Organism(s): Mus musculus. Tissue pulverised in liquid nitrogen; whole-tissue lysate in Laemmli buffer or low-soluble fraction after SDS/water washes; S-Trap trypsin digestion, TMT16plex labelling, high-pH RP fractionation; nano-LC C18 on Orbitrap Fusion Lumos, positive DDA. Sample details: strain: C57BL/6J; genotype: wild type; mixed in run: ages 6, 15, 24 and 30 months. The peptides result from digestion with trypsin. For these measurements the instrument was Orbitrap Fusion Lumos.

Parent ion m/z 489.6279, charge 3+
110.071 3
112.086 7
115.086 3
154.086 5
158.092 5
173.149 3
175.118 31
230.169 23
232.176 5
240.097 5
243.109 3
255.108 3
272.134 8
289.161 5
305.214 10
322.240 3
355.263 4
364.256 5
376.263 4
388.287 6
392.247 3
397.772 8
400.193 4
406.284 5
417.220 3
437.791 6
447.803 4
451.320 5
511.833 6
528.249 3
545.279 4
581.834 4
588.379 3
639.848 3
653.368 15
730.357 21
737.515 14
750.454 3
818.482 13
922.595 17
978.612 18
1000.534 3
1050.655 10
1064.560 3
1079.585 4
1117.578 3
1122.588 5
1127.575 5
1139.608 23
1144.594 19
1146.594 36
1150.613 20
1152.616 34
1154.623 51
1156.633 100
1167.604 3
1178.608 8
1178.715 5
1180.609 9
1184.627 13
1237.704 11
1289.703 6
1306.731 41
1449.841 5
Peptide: [TMTpro]-K[TMTpro]GQQQNR, 99%
Mods: a TMTpro tag on the N-terminus and a TMTpro tag on K1 | Molecular formula: C49[13C]14H109N17[15N]4O18 | Error: +0.6 ppm | Matched intensity: 22% | Bonds covered: 6 of 6 | Protein match: Phosphorylase b kinase gamma catalytic chain, skeletal muscle/heart isoform (Phkg1, P07934) | Residues: 361-367 | Protein's organism: Mus musculus
Peak assignments: 175.118 -> y1 +R, 289.161 -> y2 +N, 417.220 -> y3 +Q, 545.279 -> y4 +Q, 730.357 -> y6 +GQ, 737.515 -> b1 +[TMTpro]-K[TMTpro], 397.772 -> b2++ +G, 922.595 -> b3 +Q, 1050.655 -> b4 +Q, 1178.715 -> b5 +Q, 158.092 -> y1-NH3, 272.134 -> y2-NH3, 400.193 -> y3-NH3, 528.249 -> y4-NH3, 112.086 -> imm R-NH3, 305.214 -> cleaved tag